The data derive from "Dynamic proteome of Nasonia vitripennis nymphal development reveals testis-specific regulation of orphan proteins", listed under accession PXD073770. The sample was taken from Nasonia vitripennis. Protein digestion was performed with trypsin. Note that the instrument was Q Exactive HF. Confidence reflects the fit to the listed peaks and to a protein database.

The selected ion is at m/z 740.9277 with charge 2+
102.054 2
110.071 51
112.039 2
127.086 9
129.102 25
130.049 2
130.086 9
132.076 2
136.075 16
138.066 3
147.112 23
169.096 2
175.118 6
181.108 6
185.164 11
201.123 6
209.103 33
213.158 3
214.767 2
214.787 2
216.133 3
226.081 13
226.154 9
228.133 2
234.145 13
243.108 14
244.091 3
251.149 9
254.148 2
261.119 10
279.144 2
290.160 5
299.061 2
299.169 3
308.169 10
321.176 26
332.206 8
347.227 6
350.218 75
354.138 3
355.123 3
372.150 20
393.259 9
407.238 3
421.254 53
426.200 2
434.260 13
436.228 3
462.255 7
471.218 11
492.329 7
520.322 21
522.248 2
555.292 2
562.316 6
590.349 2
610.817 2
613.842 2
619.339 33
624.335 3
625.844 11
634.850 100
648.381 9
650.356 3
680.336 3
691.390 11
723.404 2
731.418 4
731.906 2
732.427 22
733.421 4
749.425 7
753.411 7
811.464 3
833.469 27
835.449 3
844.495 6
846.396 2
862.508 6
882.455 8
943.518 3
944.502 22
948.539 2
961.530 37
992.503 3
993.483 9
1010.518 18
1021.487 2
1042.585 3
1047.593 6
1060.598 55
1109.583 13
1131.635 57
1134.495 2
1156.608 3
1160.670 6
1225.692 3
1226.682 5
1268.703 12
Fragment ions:
  147.112 y1
  234.145 y2
  321.176 y3
  434.260 y4
  562.316 y5
  619.339 y6
  732.427 y7
  833.469 y8
  961.530 y9
  1060.598 y10
  1131.635 y11
  1268.703 y12
  634.850 y12++
  691.390 y13++
  213.158 b2
  350.218 b3
  421.254 b4
  520.322 b5
  648.381 b6
  749.425 b7
  862.508 b8
  1047.593 b10
  1160.670 b11
  129.102 y1-H2O
  130.086 y1-NH3
  216.133 y2-H2O
  943.518 y9-H2O
  944.502 y9-NH3
  1042.585 y10-H2O
  625.844 y12-H2O++
  332.206 b3-H2O
  731.418 b7-H2O
  844.495 b8-H2O
  185.164 a2
  393.259 a4
  492.329 a5
  181.108 int HA-CO
  201.123 int LS
  209.103 int HA
  228.133 int VQ
  251.149 int LH
  299.169 int AVQ
  308.169 int HAV
  436.228 int HAVQ
  110.071 immonium H
Match: VLHAVQTIGQLSSK, secure
Elemental formula: C65H113N19O20 | Error: -0.1 ppm | Neutral mass: 1479.841 Da | Order taken from the database: none